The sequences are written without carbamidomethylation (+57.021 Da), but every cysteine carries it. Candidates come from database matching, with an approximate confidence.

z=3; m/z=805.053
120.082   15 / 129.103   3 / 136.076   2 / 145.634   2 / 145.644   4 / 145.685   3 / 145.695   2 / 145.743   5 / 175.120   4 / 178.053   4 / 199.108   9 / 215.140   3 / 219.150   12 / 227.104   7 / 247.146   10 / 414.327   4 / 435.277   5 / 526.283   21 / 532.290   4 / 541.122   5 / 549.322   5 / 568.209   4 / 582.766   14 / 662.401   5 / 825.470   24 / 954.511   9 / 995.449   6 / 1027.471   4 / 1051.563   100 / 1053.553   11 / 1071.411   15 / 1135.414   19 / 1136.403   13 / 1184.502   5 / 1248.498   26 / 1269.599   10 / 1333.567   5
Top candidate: DLIM(ox)DNCEELIPEYLNFIR (90%)
Formula: C106H165N25O35S2
Theoretical neutral mass: 2412.1341 Da
Protein: Putative heat shock protein HSP 90-alpha A4 (HSP90AA4P, Q58FG1)
Species: Homo sapiens
Measured neutral mass: 2412.137 Da
Peaks accounted for: 120.082 imm F, 136.076 imm Y, 175.120 y(1), 199.108 internal-PE-CO, 227.104 internal-PE, 435.277 y(3), 526.283 y(8)²⁺, 532.290 y(4)-NH3, 549.322 y(4), 662.401 y(5), 825.470 y(6), 954.511 y(7), 1027.471 y(16)-H2O²⁺, 1051.563 y(8)

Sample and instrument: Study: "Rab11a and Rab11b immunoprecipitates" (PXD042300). The sample analysed here came from Homo sapiens. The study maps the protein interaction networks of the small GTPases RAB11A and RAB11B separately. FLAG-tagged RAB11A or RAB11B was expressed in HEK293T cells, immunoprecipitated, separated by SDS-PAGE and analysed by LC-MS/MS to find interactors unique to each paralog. Experimental condition: strain: HEK293T; material: cell lysate immunoprecipitate; genotype: transient overexpression of 3xFLAG-RAB11B; treatment: pull-down bait: FLAG-RAB11B; extract: anti-FLAG M2 immunoprecipitate, SDS-PAGE in-gel trypsin digest. Protease: trypsin. Note that the data were acquired on Q Exactive HF with HCD fragmentation.